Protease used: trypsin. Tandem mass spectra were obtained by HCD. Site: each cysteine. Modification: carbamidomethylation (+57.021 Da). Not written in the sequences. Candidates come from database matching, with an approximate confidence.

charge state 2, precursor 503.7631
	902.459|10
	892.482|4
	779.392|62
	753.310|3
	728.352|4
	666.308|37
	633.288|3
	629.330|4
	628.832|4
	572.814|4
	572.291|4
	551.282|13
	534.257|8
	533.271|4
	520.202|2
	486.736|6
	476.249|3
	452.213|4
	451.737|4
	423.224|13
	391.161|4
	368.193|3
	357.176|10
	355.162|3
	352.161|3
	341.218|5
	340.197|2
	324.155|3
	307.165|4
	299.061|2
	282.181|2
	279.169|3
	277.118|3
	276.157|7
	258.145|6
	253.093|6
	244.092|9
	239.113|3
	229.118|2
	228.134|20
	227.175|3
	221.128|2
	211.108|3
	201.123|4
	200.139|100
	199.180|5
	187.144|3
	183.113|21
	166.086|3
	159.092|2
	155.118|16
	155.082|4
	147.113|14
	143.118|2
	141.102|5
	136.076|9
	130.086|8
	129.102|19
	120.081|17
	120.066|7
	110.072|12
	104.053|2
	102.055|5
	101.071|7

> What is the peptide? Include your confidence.
1. NLLDQFEK 0.99

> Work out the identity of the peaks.
147.113 y1, 276.157 y2, 423.224 y3, 551.282 y4, 666.308 y5, 779.392 y6, 892.482 y7, 228.134 b2, 341.218 b3, 129.102 y1-H2O, 130.086 y1-NH3, 258.145 y2-H2O, 533.271 y4-H2O, 534.257 y4-NH3, 211.108 b2-NH3, 200.139 a2, 199.180 internal LL-CO, 201.123 internal LD-CO, 227.175 internal LL, 229.118 internal LD, 244.092 internal DQ, 277.118 internal FE, 357.176 internal LDQ, 391.161 internal DQF, 520.202 internal DQFE, 101.071 imm. Q, 102.055 imm. E, 120.081 imm. F

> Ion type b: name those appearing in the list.
b2 and b3.

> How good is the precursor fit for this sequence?
Theoretical m/z = 503.7638, thus error = -1.5 ppm.